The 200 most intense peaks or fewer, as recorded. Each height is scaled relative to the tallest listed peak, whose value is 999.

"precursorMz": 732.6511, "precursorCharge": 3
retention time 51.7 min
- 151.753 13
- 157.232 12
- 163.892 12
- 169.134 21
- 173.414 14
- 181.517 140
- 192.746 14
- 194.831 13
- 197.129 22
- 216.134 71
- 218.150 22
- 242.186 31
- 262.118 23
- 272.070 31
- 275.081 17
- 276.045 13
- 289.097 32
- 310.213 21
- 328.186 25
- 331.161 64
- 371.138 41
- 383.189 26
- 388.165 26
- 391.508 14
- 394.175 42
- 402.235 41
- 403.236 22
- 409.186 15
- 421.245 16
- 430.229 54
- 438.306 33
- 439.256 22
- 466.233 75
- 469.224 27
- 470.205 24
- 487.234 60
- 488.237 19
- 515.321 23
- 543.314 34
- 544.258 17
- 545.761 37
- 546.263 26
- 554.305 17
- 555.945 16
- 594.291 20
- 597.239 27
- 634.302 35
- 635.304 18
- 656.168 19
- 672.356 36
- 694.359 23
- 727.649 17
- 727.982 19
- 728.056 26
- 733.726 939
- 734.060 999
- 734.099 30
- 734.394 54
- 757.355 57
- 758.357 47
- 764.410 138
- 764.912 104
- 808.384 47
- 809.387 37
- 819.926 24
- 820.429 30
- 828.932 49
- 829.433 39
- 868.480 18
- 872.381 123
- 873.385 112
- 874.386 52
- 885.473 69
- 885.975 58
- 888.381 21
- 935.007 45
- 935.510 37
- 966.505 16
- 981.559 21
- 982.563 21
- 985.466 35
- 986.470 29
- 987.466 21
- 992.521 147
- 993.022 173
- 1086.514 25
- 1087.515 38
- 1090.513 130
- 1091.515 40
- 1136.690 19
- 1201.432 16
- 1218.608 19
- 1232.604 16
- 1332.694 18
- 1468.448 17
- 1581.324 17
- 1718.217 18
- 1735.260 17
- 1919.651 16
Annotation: y2 +AK = 218.150 | y4 +TM(+15.99) = 466.233 | y5 +Q = 594.291 | y6 +Y = 757.355 | y7 +D = 872.381 | y8 +L = 985.466 | y9 +T = 1086.514 | b2 +QC(+57.02) = 289.097 | b3 +V = 388.165 | b4 +V = 487.234 | b5 +F = 634.302 | y4-CH4SO = 402.235 | y7-CH4SO = 808.384 | b2-NH3 = 272.070 | b3-NH3 = 371.138 | b4-H2O = 469.224 | b4-NH3 = 470.205 | y4-CH4SO isotope = 403.236 | b4 isotope = 488.237 | b5 isotope = 635.304 | y6 isotope = 758.357 | y7-CH4SO isotope = 809.387 | y7 isotope = 873.385 | y7 2nd isotope = 874.386 | y8 isotope = 986.470 | y8 2nd isotope = 987.466
Sequences that fit:
#1 QC(+57.02)VVFNC(+57.02)SDTLDYQTM(+15.99)AK, 0.99
Modifications: carbamidomethylation on C2, carbamidomethylation on C7 and oxidation on M16
Elemental formula: C91H142N24O33S3
Monoisotopic mass: 2194.9333 Da
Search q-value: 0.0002
Residues whose order the peaks leave open: Q1-C2, N6-D9, T15-M16, A17-K18

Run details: Sample: Chlamydomonas reinhardtii. Conditions of this sample: strain: CC-4422 (dhc1b-3, mt+); genotype: dhc1b-3 temperature-sensitive dynein-2 heavy chain mutant; material: cilia; treatment: 34 °C for 10 hours, in situ DSSO cross-linking; medium: Tris-acetate-phosphate (TAP); extract: DSSO cross-linked peptides, size exclusion chromatography fraction; fraction: SEC C4. Cleaved with trypsin. Acquired on Orbitrap Eclipse.